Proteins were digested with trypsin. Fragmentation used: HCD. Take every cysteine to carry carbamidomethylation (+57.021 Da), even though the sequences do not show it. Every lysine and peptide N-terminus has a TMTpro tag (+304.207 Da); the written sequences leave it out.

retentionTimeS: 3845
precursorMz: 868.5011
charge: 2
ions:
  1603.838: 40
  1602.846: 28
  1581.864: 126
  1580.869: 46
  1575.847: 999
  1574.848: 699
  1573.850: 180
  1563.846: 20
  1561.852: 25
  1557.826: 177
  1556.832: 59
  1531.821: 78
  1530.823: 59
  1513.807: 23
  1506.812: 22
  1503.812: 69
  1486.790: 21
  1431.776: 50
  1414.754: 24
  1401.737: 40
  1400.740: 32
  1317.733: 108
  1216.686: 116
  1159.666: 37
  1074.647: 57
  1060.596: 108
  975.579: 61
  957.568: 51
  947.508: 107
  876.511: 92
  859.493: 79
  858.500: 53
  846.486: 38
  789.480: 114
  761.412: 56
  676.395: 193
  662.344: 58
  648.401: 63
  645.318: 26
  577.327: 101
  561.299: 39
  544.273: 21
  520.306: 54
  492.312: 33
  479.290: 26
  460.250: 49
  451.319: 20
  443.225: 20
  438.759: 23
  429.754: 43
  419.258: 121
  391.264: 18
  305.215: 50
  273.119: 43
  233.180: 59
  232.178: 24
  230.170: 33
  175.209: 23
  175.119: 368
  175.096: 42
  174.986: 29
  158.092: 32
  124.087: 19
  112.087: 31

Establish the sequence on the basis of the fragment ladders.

The precursor m/z of 868.5011 at charge 2+ translates to a neutral mass of 1734.988 Da.

Take water plus a proton (19.018) as the start and read the y series from the C-terminus:
y1 175.119: +156.101 = R
y ion 460.250: +285.131 = a gap that may be E + R, or V + W (this step gives no order)
y ion 561.299: +101.049 = T
y ion 662.344: +101.045 = T
y ion 761.412: +99.068 = V
y ion 947.508: +186.096 = a gap that may be W, or S + V (this step gives no order)
y ion 1060.596: +113.088 = L/I
y ion 1159.666: +99.070 = V
y ion 1216.686: +57.020 = G
y ion 1317.733: +101.047 = T
Interval from the last y ion to the full peptide (MH+): 418.26 = N with the terminal +304.21

b series, read from the N-terminus, starting from a proton (1.007):
b1 419.258: +418.251 = N with the terminal +304.21
b2 520.306: +101.048 = T
b3 577.327: +57.021 = G
b4 676.395: +99.068 = V
b5 789.480: +113.085 = L/I
b6 876.511: +87.031 = S
b7 975.579: +99.068 = V
b8 1074.647: +99.068 = V

Together the steps give NTGVLSVVTT<gap 285.131>R, with each open stretch written as its mass. Each L may be isoleucine.

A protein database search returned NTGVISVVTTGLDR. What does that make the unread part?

GLD accounts for the 285.131 gap (calc. 285.132).
Calculated mass 1734.980 Da; observed 1734.988 Da.

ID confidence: 99%
Explained peaks: imm. R-NH3 (112.087) | y1-NH3 (158.092) | y1 (175.119) | y2-NH3 (273.119) | cleaved tag (305.215) | a1 (391.264) | b1 (419.258) | y4-NH3 (443.225) | y4 (460.250) | a2 (492.312) | b2 (520.306) | y5-NH3 (544.273) | y5 (561.299) | b3 (577.327) | y6-NH3 (645.318) | a4 (648.401) | y6 (662.344) | b4 (676.395) | y7 (761.412) | b5 (789.480) | b6-H2O (858.500) | precursor-H2O²⁺ (859.493) | b6 (876.511) | y9 (947.508) | b7-H2O (957.568) | b7 (975.579) | y10 (1060.596) | b8 (1074.647) | y11 (1159.666) | y12 (1216.686) | y13 (1317.733)